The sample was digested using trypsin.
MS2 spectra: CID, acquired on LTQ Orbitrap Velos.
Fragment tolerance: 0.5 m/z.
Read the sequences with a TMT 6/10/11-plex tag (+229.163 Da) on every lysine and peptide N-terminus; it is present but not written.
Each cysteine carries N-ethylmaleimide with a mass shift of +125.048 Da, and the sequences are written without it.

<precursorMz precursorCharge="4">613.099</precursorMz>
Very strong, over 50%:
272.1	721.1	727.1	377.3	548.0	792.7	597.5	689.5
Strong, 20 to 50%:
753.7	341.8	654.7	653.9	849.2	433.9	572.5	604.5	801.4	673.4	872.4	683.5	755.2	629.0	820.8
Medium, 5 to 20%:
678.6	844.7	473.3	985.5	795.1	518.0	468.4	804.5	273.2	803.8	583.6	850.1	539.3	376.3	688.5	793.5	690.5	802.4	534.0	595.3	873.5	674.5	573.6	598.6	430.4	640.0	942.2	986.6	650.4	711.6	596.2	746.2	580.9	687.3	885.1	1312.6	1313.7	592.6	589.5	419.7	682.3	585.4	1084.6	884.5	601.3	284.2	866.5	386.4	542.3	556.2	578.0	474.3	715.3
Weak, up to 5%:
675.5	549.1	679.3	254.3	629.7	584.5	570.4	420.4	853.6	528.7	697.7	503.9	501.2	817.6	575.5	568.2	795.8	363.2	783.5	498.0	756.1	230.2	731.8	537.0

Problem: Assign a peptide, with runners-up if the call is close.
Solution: SLHDALCVLAQTVKDPR (high, 99%)

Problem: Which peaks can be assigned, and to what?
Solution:
254.3  y2-H2O
272.1  y2
284.2  b3^2+
341.8  b4^2+
377.3  b5^2+
430.4  b2
433.9  b6^2+
537.0  y7^2+
539.3  a3
548.0  b7^2+
572.5  y8^2+
597.5  b8^2+
629.0  y9^2+
653.9  b9^2+
678.6  y10^2+
682.3  b4
689.5  b10^2+
727.1  b15^3+
753.7  b11^2+
792.7  y11^2+
795.1  b12-H2O^2+
803.8  b12^2+
844.7  b13-H2O^2+
849.2  y12^2+
853.6  b13^2+
866.5  b6
884.5  y13^2+
942.2  y14^2+

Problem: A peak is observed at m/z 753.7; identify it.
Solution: The peak at m/z 753.7 belongs to b11^2+, i.e. the first 11 residues (SLHDALCVLAQ), charge 2+.

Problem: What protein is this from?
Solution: T-complex protein 1 subunit beta (Cct2, P80314), residues 389 to 405.